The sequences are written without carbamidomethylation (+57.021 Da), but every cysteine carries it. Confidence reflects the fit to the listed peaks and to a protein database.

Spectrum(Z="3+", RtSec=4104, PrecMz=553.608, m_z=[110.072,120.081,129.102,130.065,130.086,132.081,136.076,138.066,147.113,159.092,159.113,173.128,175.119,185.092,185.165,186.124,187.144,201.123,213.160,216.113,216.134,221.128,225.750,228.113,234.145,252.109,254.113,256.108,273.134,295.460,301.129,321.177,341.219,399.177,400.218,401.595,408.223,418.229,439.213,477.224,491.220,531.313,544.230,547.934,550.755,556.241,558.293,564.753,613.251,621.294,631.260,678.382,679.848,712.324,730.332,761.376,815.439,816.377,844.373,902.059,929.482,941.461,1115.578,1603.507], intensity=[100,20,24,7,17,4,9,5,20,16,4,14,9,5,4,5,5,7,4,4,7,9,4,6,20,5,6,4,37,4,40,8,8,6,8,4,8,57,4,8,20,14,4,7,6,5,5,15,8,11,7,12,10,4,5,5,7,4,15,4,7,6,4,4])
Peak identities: Imm-H = 110.072, Imm-F = 120.081, y1-H2O = 129.102, y1-NH3 = 130.086, Imm-Y = 136.076, y1 = 147.113, Imm-W = 159.092, internal PS = 185.092, y2-H2O = 216.134, y2 = 234.145, internal NH = 252.109, a2 = 273.134, b2 = 301.129, y3 = 321.177, internal NHF = 399.177, y4-H2O = 400.218, y7 2+ = 408.223, y4 = 418.229, b8 2+ = 491.220, y5 = 531.313, b4 = 544.230, parent-NH3 3+ = 547.934, b9-NH3 2+ = 556.241, y10 2+ = 558.293, b9 2+ = 564.753, b5-H2O = 613.251, b10 2+ = 621.294, b5 = 631.260, y6 = 678.382, y12 2+ = 679.848, b6-H2O = 712.324, b6 = 730.332, y13 2+ = 761.376, y7 = 815.439, a7 = 816.377, b7 = 844.373, y8 = 929.482, y10 = 1115.578
Putative peptide: HYGWSVNHFLPSSK - 0.99
Modified residues: none | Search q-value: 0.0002 | From protein: Delta 12 fatty acid desaturase (A0A0F7SXQ6) | Location: 261-274 | Organism: Phaffia rhodozyma | Residues the ladder does not order: G3-W4

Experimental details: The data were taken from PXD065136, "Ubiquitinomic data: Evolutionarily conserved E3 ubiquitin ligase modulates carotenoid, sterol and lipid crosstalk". The specimen is from Phaffia rhodozyma. Recorded for this sample: strain: CBS 6938; material: cells; time: 12 h culture; extract: K-ε-GG ubiquitin remnant peptide enrichment. Proteins were subjected to digestion with trypsin. Recorded with HCD fragmentation (instrument: Q Exactive HF-X).